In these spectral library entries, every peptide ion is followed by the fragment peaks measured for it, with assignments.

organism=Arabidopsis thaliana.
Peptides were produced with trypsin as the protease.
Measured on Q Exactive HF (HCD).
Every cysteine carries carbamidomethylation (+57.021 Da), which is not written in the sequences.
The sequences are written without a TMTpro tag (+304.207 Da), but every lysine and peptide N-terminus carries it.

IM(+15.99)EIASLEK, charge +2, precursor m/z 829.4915
110.072	18	?
120.081	11	?
136.076	11	?
169.134	6	?
173.150	9	?
175.119	14	?
197.129	7	?
230.170	80	?
232.177	21	?
248.195	7	?
305.214	66	whole tag
376.288	26	?
388.288	23	?
390.304	63	a1
404.283	37	?
418.298	66	b1
451.320	100	y1
501.337	13	b2-CH4SO
522.358	15	?
532.343	10	?
580.363	30	y2
582.361	9	?
620.356	9	?
630.379	33	b3-CH4SO
685.420	13	?
693.447	19	y3
694.381	17	b3
695.450	6	?
715.471	7	?
718.403	6	?
743.462	22	b4-CH4SO
749.399	11	?
754.471	8	?
758.453	9	?
775.937	6	?
780.479	31	y4
797.489	64	precursor-CH4SO++
797.888	7	?
807.461	12	b4
814.500	19	b5-CH4SO
851.515	30	y5
862.484	18	?
878.499	9	b5
901.532	13	b6-CH4SO
932.500	11	?
964.617	9	?
975.567	13	?
996.605	7	?
1093.646	7	y7
1138.658	6	?
1143.687	11	?
1176.709	13	?
1177.685	8	?
1434.877	11	?
1435.884	12	?
1436.884	21	?
1437.888	31	?
1438.892	33	?
1499.885	6	?
1500.876	12	?
1501.836	18	?
1502.884	19	?
1503.883	31	?
1505.853	7	?
Confidence in the match: 0.99

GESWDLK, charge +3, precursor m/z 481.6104
101.072	3	?
102.056	5	imm E
104.053	4	?
120.081	6	?
136.076	4	?
143.118	4	?
159.092	82	imm W
169.076	2	?
170.060	7	?
171.077	4	?
175.119	4	?
183.113	2	?
187.087	12	?
201.124	15	int. DL-CO
211.087	2	?
229.118	4	int. DL
230.171	18	?
232.177	3	?
246.124	4	int. SW-CO
256.166	10	?
274.118	3	int. SW
284.160	10	?
285.087	8	?
300.677	3	?
302.114	3	int. WD
305.214	18	whole tag
309.191	2	?
362.236	13	b1
376.252	6	?
388.288	8	?
392.247	6	?
404.282	2	?
418.298	3	?
419.257	3	?
433.272	2	?
450.317	6	?
451.320	100	y1
461.305	2	?
463.284	10	a2
491.279	35	b2
518.325	3	?
521.290	8	?
546.355	2	?
548.335	3	?
550.316	12	a3
560.300	13	b3-H2O
562.331	8	?
564.404	22	y2
565.364	18	?
578.311	39	b3
592.326	22	?
643.326	2	?
643.829	3	?
644.332	4	?
661.420	5	y3-H2O
678.446	6	?
679.432	12	y3
693.372	6	?
705.411	3	?
736.395	4	?
750.359	10	?
764.400	3	?
820.438	7	?
879.416	18	b5
Confidence in the match: 0.99